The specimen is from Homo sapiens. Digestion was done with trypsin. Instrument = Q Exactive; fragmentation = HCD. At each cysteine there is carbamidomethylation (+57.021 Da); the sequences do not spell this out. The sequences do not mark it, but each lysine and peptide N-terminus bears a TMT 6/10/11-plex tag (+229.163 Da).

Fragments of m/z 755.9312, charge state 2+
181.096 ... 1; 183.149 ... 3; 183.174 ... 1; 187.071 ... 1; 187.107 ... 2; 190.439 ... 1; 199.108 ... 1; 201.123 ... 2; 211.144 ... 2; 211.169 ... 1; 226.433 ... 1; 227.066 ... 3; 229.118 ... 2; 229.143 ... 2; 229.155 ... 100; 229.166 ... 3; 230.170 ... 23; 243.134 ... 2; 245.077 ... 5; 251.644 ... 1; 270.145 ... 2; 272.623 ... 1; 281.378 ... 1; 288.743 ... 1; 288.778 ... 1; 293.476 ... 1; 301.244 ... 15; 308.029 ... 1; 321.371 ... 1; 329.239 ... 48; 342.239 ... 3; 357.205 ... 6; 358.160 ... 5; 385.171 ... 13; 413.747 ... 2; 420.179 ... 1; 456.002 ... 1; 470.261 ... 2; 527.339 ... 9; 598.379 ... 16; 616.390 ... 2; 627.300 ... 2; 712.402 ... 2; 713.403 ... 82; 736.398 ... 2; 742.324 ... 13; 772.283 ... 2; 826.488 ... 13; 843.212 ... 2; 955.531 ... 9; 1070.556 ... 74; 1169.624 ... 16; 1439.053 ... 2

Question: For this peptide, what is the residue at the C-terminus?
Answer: L/I (leucine or isoleucine).

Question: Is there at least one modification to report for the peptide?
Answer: Modifications to report: none.

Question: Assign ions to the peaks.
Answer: 181.096 [internal-PT-H2O]; 187.071 [internal-AD]; 199.108 [internal-PT]; 201.123 [internal-DL-CO]; 211.144 [y2-H2O]; 227.066 [internal-ED-H2O]; 229.118 [internal-DL]; 229.155 [y2]; 230.170 [cleaved tag]; 243.134 [internal-LE]; 245.077 [internal-ED]; 270.145 [internal-PTA]; 301.244 [a1]; 329.239 [b1]; 342.239 [y3]; 358.160 [internal-DLE]; 385.171 [internal-PTAD]; 527.339 [b3]; 598.379 [b4]; 627.300 [internal-PTADLE]; 713.403 [b5]; 826.488 [b6]; 955.531 [b7]; 1070.556 [b8]; 1169.624 [b9]

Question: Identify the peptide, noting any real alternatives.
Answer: VPTADLEDVLPL - high

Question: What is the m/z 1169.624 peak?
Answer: m/z 1169.624, ion b9, the first 9 residues (VPTADLEDV), charge 1+.

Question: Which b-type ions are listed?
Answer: b1, b3, b4, b5, b6, b7, b8 and b9.

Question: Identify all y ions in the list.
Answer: y2 and y3.

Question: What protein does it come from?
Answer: Vitamin D-binding protein (GC, P02774), residues 243 to 254.